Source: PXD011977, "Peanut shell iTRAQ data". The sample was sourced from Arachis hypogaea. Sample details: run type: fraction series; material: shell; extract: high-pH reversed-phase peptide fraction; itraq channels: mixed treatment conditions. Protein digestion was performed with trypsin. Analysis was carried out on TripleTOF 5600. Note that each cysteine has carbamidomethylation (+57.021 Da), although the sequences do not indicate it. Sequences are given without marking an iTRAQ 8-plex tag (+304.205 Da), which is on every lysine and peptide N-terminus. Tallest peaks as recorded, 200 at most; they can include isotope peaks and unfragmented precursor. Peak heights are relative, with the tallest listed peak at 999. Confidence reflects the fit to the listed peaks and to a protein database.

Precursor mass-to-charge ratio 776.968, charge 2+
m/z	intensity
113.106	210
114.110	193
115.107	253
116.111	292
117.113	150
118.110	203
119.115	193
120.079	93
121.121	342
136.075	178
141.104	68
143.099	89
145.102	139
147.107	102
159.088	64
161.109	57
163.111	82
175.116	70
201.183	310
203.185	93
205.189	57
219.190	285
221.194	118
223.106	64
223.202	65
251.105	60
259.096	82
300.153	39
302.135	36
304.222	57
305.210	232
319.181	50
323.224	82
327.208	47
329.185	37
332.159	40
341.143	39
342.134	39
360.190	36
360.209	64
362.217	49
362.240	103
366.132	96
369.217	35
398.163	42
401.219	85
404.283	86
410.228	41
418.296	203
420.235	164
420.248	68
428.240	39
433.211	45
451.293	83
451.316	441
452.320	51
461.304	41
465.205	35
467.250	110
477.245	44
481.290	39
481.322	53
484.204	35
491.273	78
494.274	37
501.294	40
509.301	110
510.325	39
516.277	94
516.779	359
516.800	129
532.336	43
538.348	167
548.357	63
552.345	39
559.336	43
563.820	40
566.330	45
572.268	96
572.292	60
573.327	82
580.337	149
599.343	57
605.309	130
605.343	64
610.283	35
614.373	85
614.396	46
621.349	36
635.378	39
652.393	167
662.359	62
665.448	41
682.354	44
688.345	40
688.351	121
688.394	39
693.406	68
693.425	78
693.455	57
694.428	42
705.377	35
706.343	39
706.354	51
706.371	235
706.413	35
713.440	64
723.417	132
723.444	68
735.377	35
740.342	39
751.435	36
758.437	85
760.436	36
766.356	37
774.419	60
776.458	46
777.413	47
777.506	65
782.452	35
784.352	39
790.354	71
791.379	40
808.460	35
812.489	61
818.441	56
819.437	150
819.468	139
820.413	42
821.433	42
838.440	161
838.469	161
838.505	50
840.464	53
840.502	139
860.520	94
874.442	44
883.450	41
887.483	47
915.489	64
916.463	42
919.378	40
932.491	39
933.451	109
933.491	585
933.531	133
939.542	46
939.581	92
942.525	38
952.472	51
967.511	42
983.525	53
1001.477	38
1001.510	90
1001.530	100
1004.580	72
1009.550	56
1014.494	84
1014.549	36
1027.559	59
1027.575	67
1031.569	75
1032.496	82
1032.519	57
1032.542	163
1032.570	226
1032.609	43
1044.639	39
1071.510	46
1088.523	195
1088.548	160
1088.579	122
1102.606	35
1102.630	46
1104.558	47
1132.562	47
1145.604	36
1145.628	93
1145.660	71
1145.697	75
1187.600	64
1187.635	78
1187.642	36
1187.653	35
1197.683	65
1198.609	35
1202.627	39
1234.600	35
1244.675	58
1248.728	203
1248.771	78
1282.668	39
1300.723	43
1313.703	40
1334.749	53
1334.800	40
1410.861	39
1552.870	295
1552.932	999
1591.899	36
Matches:
1) GFALFVYK (90%)
Chemical formula: C63[13C]14H117N15[15N]2O16
Matched intensity: 26%
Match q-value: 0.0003
Order taken from the database: none
What each peak is: 113.106 tag reporter, 114.110 tag reporter, 115.107 tag reporter, 116.111 tag reporter, 117.113 tag reporter, 118.110 tag reporter, 119.115 tag reporter, 121.121 tag reporter, 136.075 Y immonium, 305.210 intact tag, 362.240 b1, 451.316 y1, 452.320 y1 iso1, 509.301 b2, 552.345 a3, 580.337 b3, 614.373 y2, 693.425 b4, 694.428 b4 iso1, 713.440 y3, 840.502 b5, 860.520 y4, 939.542 b6, 1044.639 y6, 1102.630 b7, 1552.932 p